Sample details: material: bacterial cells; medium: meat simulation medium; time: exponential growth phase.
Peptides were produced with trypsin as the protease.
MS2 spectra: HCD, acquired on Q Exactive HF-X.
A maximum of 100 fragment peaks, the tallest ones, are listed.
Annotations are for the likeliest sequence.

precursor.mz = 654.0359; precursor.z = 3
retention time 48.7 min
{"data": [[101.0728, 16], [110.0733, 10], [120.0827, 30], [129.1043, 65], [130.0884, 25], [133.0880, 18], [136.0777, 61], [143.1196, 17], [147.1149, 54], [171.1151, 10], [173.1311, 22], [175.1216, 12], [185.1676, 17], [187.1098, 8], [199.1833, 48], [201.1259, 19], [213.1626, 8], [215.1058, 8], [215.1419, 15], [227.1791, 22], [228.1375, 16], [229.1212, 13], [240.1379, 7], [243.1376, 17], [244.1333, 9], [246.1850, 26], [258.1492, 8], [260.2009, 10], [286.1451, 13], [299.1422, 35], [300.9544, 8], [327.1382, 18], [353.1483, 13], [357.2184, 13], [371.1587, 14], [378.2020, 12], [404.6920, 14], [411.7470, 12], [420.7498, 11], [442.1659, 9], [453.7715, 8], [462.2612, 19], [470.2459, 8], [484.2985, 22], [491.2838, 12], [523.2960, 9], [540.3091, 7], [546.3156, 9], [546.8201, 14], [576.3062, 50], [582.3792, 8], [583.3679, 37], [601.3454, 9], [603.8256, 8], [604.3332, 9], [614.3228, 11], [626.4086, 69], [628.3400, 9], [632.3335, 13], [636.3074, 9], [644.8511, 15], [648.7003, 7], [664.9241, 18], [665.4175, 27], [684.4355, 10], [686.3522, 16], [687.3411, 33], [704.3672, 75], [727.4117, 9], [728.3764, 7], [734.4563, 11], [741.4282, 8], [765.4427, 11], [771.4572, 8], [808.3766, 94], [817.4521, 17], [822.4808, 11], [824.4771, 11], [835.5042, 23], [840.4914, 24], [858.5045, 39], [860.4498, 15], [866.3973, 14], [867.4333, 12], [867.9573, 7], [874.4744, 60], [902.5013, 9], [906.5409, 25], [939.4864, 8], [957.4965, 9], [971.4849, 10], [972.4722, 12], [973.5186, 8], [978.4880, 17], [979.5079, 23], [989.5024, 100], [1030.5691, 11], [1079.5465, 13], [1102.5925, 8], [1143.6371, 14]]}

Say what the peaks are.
[(147.1149, "y1 +K"), (246.1850, "y2 +V"), (462.2612, "y4 +SE"), (576.3062, "y5 +N"), (704.3672, "y6 +Q"), (817.4521, "y7 +L"), (874.4744, "y8 +G"), (989.5024, "y9 +D"), (1102.5925, "y10 +I"), (227.1791, "b2 +IL"), (684.4355, "b6"), (858.5045, "b8 +SS"), (1143.6371, "b11 +IDG"), (129.1043, "y1-H2O"), (130.0884, "y1-NH3"), (357.2184, "y3-H2O"), (686.3522, "y6-H2O"), (687.3411, "y6-NH3"), (971.4849, "y9-H2O"), (972.4722, "y9-NH3"), (840.4914, "b8-H2O"), (420.7498, "b8-H2O²⁺"), (199.1833, "a2"), (286.1451, "int(IDG)"), (101.0728, "imm(Q)")]

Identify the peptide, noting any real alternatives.
ILKDLTSSIDGLQNSEVK - 99%

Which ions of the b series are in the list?
b2, b6, b8 and b11.

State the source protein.
Cation-translocating P-type ATPase (MX635_01155, A0A2R8A326, Carnobacterium divergens), residues 11 to 28; the same sequence is also encoded elsewhere (other genes: 1).

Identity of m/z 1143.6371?
Peak m/z 1143.6371 -> b11: the first 11 residues (ILKDLTSSIDG), charge 1+.

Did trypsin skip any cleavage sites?
1, on the C-terminal side of K3.